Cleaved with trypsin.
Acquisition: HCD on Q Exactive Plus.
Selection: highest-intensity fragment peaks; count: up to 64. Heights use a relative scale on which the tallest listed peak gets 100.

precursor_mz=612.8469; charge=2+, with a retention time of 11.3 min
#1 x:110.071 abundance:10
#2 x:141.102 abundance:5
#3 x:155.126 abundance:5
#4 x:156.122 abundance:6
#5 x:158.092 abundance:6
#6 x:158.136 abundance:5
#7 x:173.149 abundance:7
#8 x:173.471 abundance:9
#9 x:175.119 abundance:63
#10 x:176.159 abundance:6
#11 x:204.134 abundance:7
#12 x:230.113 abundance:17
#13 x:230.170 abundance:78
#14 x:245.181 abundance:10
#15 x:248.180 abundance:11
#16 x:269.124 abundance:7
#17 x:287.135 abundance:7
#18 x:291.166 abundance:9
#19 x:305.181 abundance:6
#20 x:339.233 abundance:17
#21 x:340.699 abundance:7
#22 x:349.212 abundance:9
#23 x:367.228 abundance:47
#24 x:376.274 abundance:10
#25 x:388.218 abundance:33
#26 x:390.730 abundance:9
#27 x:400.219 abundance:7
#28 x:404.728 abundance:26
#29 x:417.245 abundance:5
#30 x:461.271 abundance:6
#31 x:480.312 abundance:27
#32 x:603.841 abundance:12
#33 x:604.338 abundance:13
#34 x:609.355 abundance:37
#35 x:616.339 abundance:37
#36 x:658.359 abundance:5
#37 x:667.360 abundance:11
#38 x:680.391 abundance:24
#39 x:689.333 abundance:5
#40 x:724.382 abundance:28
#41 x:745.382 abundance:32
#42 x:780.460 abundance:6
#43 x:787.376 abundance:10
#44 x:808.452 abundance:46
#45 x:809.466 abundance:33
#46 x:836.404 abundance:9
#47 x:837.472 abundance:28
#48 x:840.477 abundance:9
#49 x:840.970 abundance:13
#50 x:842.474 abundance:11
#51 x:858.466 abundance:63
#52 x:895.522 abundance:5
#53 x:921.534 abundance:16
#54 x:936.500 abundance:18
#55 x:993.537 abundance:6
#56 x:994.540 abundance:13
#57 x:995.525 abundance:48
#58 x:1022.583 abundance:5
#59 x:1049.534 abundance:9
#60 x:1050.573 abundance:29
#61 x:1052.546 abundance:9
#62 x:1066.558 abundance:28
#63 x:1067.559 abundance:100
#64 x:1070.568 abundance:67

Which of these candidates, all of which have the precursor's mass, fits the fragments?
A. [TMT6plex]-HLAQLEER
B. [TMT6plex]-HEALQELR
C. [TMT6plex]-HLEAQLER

Candidate C.

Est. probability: 99%
Ion assignments: 175.119: y1+; 417.245: y3+; 616.339: y5+; 745.382: y6+; 858.466: y7+; 367.228: b1+; 480.312: b2+; 609.355: b3+; 680.391: b4+; 340.699: b4++; 808.452: b5+; 404.728: b5++; 921.534: b6+; 461.271: b6++; 1050.573: b7+; 158.092: y1-NH3+; 287.135: y2-NH3+; 400.219: y3-NH3+; 339.233: a1+; 780.460: a5+; 1022.583: a7+; 603.841: p-H2O++; 604.338: p-NH3++; 110.071: imm. H; 230.170: tag ion